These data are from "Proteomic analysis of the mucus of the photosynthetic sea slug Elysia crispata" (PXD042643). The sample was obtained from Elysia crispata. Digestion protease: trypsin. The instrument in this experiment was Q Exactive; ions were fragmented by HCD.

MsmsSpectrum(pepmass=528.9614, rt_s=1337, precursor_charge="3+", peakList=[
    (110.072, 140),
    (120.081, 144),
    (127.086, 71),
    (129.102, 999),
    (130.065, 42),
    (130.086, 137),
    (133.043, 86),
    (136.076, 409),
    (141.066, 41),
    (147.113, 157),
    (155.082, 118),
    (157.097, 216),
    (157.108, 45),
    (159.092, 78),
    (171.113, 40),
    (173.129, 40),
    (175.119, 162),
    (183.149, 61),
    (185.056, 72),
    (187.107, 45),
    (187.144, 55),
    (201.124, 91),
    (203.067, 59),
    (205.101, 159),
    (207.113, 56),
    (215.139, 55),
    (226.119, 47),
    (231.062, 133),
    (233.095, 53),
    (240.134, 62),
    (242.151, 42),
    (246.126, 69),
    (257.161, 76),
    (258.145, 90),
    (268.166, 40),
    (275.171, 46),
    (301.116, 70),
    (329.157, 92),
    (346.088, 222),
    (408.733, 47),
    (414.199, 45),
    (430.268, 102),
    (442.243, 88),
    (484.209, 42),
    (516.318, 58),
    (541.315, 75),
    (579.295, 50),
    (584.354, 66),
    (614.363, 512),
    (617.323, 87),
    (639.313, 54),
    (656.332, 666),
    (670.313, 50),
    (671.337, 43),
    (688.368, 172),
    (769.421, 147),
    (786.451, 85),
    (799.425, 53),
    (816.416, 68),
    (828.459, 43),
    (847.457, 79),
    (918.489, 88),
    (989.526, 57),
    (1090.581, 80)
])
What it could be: {"RGDIVDIKGDGAIQK": 0.99}
Precursor error: -0.5 ppm
Matched intensity: 42%
Bond coverage: 9 of 14
Species: Elysia crispata
Observed mass: 1583.862 Da
Stretches of unproven order: R1-D3, G9-D10, G11-I13
Matched peaks: [(129.102, "y1-H2O"), (130.086, "y1-NH3"), (147.113, "y1"), (242.151, "int GAI"), (257.161, "y2-H2O"), (258.145, "y2-NH3"), (275.171, "y2"), (301.116, "int GDGA"), (329.157, "b3"), (408.733, "y8++"), (442.243, "b4"), (516.318, "y5"), (541.315, "b5"), (639.313, "b6-NH3"), (656.332, "b6"), (671.337, "y7-NH3"), (688.368, "y7"), (769.421, "b7"), (799.425, "y8-NH3")]